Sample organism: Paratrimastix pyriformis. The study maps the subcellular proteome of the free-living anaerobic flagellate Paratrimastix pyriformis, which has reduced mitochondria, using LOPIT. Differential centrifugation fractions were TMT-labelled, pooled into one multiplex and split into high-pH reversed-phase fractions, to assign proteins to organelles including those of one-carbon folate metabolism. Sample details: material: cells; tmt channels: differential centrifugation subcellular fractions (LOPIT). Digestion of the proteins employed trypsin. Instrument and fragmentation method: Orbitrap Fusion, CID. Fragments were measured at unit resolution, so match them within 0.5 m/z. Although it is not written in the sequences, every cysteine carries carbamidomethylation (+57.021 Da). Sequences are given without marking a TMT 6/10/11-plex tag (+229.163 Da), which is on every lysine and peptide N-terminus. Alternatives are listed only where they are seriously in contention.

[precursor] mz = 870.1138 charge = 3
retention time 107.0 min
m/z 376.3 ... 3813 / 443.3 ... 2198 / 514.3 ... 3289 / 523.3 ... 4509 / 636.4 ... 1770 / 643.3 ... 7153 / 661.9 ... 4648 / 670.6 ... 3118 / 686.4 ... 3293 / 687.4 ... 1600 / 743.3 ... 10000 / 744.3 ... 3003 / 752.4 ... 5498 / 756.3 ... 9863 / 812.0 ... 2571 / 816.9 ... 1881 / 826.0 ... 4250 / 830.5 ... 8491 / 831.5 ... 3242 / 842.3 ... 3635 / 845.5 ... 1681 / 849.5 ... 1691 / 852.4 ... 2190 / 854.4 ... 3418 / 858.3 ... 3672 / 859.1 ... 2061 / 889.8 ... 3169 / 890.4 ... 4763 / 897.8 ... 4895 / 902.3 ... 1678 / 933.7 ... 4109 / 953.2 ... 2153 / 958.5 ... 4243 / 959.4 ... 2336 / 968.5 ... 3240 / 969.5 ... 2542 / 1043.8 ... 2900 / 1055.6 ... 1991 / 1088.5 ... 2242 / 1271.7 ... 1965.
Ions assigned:
| m/z | ion |
|---|---|
| 376.3 | y1 +K |
| 523.3 | y2 +M[Oxidation] |
| 686.4 | y3 +Y |
| 743.3 | y4 +G |
| 830.5 | y5 +S |
| 958.5 | y7 +GA |
| 670.6 | b4 |
| 968.5 | b7 +QVA |
| 1055.6 | b8 +S |
| 1271.7 | b10 +DT |
| 636.4 | b10++ |
| 826.0 | b13++ +SYE |
| 854.4 | b14++ +G |
| 890.4 | b15++ +A |
| 933.7 | b16++ +S |
| 1043.8 | b18++ +GY |
| 812.0 | y13-H2O++ |
| 752.4 | b12-H2O++ |
| 816.9 | b13-H2O++ |
| 845.5 | b14-H2O++ |
| 953.2 | b17-H2O++ |
| 687.4 | y3 isotope |
| 744.3 | y4 isotope |
| 831.5 | y5 isotope |
| 959.4 | y7 isotope |
| 969.5 | b7 isotope |
Plausible peptides:
  VVIEQVASDTSYEGASGYM[Oxidation]K, probability 0.99
Mods: oxidation on M19
Matched intensity: 64%
Bond coverage: 11 of 19
From protein: TatD-related DNase (PAPYR_7304, A0ABQ8UGM0)
Residues: 369-388